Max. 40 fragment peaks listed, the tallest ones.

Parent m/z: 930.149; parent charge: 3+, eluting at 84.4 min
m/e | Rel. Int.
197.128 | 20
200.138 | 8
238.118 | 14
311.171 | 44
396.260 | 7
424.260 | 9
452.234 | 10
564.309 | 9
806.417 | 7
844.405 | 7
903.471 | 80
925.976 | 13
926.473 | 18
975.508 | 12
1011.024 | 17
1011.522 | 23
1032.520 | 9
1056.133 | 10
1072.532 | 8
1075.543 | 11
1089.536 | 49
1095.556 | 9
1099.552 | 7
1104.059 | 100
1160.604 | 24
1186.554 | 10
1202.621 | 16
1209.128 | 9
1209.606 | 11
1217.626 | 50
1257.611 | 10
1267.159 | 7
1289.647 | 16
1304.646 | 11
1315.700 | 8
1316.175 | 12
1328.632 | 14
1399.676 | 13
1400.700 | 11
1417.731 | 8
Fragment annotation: no ion series assigned
Candidate sequences: no reliable match

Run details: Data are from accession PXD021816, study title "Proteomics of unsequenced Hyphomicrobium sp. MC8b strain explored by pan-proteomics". Derived from Hyphomicrobium sp. MC8b. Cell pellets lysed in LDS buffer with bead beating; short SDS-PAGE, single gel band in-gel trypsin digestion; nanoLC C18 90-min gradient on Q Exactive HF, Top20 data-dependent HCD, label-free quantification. Sample conditions: strain: MC8b; material: cells; medium: mineral minimal medium; time: exponential phase; genome: PRJEB40967. Digestion of the proteins employed trypsin. Spectrometer: Q Exactive HF.